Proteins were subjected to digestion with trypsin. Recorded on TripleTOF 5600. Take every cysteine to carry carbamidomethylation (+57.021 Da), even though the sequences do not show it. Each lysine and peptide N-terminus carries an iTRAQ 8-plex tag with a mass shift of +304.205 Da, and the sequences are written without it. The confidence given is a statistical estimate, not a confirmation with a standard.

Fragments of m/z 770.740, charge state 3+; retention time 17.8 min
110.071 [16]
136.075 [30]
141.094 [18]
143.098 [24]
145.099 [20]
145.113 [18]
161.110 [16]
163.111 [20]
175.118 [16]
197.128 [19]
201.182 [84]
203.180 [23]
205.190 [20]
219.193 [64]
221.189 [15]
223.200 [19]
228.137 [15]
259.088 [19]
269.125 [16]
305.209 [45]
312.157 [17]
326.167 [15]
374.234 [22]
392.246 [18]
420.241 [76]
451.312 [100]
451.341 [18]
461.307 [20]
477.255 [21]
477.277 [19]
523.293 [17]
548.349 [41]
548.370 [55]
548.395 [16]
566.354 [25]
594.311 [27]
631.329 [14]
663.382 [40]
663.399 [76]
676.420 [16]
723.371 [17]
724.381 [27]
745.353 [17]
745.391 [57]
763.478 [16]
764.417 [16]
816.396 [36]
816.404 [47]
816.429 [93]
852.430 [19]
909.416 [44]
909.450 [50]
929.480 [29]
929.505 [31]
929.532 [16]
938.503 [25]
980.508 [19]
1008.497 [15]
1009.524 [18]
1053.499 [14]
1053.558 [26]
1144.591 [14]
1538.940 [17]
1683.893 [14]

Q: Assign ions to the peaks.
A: 451.312 [y(1)]; 566.354 [y(2)]; 663.399 [y(3)]; 938.503 [y(6)]; 420.241 [b(1)]; 477.255 [b(2)]; 631.329 [b(4)]; 745.391 [b(5)]; 816.404 [b(6)]; 929.505 [b(7)]; 1144.591 [b(9)]; 392.246 [a(1)]; 269.125 [int(PGN)]

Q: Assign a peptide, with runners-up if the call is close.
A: N[Deamidated]GPGNALTNLDSSTPDK
Confidence in the match: confident